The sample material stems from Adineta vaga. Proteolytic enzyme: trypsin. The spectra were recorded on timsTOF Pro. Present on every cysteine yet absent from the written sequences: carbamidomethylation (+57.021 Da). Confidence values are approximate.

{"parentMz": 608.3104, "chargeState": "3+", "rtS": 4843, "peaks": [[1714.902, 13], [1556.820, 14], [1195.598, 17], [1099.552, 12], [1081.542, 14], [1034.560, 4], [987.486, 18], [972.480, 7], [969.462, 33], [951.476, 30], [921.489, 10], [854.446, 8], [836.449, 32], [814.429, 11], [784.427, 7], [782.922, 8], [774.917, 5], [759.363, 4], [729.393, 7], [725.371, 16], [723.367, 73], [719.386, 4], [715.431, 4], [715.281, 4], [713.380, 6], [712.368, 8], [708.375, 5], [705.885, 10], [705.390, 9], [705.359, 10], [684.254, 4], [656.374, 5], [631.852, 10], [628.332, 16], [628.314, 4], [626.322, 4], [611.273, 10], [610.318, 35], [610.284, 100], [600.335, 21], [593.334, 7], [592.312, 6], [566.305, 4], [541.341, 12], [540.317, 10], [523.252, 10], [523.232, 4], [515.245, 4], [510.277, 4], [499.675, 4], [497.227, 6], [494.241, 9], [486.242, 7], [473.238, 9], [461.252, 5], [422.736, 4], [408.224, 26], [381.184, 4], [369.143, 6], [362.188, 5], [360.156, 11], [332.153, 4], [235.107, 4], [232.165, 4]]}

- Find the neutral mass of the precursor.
  Result 1821.909 Da; calc: (m/z − 1.00728) × 3.

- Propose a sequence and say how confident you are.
  EEQKLPFDLLSDFNK [firm]

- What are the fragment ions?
  * 360.156 = internal PFD
* 362.188 = y6^2+
* 369.143 = b3-18
* 408.224 = y3
* 473.238 = internal LPFD
* 494.241 = b8^2+
* 515.245 = b4
* 523.252 = y4
* 600.335 = a5
* 610.284 = y5
* 610.318 = b5-18
* 628.332 = b5
* 705.359 = y6-18
* 723.367 = y6
* 725.371 = b6
* 782.922 = y13^2+
* 836.449 = y7
* 854.446 = b7-18
* 951.476 = y8
* 969.462 = b8-18
* 987.486 = b8
* 1195.598 = y10

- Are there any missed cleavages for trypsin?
  Yes, 1; the enzyme did not cut after K4.